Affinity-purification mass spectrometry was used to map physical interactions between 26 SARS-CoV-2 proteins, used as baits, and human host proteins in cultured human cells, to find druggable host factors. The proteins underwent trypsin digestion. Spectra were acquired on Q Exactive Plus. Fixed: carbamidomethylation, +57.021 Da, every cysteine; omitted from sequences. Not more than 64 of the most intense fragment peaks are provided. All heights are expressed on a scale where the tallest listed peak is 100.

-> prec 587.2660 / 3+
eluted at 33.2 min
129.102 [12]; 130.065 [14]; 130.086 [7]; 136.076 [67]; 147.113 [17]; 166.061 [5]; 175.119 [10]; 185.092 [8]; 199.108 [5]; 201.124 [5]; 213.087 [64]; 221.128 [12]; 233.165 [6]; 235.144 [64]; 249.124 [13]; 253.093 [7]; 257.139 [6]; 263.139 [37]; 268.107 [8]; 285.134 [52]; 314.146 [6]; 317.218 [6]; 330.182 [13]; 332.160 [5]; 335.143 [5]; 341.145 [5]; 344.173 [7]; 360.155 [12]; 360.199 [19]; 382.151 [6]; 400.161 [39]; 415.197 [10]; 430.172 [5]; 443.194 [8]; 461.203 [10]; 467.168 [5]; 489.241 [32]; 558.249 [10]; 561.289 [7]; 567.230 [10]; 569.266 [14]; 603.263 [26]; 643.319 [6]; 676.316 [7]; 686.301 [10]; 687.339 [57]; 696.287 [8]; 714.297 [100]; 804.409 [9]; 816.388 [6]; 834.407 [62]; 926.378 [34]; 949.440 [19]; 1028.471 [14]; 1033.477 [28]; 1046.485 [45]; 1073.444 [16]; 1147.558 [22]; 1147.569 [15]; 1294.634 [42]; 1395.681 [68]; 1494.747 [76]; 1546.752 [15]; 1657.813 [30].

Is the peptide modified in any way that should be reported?
No, nothing to report.

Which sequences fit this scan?
FHDWQPDFTPENAR [99%]

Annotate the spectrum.
175.119: y1, 257.139: a2, 285.134: b2, 341.145: QPD internal, 344.173: y6(2+), 360.155: PDF internal, 360.199: y3, 382.151: b3-18, 400.161: b3, 430.172: DWQ internal, 461.203: PDFT internal, 489.241: y4, 567.230: HDWQ internal, 569.266: y5-17, 686.301: a5, 687.339: y6, 696.287: b5-18, 714.297: b5, 834.407: y7, 926.378: b7, 949.440: y8, 1028.471: y9-18, 1046.485: y9, 1073.444: b8
Likely co-fragmented peptide: VYVTFLNDKDEDAVK, charge 3, m/z 585.97; its peaks: 147.113: y1, 263.139: b2, 317.218: y3, 561.289: y5, 676.316: y6, 804.409: y7, 1033.477: y9